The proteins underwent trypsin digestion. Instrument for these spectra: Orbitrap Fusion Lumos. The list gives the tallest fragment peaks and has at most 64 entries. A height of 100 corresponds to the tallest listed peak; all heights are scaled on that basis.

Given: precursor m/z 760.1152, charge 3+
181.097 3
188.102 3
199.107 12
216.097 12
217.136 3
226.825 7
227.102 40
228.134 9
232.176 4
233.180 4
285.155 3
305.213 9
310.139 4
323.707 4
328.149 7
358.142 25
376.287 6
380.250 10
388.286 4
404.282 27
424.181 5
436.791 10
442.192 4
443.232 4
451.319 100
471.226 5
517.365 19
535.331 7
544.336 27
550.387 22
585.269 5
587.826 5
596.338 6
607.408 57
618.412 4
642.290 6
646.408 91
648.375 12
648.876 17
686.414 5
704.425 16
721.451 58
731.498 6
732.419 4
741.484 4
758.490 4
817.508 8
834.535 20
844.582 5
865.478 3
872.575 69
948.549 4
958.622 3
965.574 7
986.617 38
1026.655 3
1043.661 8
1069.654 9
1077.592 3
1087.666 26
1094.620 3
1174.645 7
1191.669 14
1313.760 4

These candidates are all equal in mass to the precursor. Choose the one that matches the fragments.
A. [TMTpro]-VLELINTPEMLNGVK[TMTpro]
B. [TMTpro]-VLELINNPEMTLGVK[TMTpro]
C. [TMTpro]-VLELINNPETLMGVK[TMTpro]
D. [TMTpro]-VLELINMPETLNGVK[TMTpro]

Selected: A, [TMTpro]-VLELINTPEMLNGVK[TMTpro].

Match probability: 0.99
Peak identities: 451.319 y1, 550.387 y2, 607.408 y3, 721.451 y4, 834.535 y5, 965.574 y6, 1094.620 y7, 1191.669 y8, 596.338 y8++, 404.282 b1, 517.365 b2, 646.408 b3, 872.575 b5, 986.617 b6, 1087.666 b7, 1313.760 b9, 704.425 y4-NH3, 817.508 y5-NH3, 948.549 y6-NH3, 1077.592 y7-NH3, 1174.645 y8-NH3, 587.826 y8-NH3++, 741.484 b4-H2O, 1069.654 b7-H2O, 376.287 a1, 618.412 a3, 844.582 a5, 958.622 a6, 181.097 internal-TP-H2O, 188.102 internal-NT-CO, 199.107 internal-TP, 216.097 internal-NT, 227.102 internal-PE, 228.134 internal-IN, 285.155 internal-LNG, 310.139 internal-TPE-H2O, 328.149 internal-TPE, 358.142 internal-PEM, 442.192 internal-NTPE, 471.226 internal-PEML, 585.269 internal-PEMLN, 642.290 internal-PEMLNG, 305.213 tag ion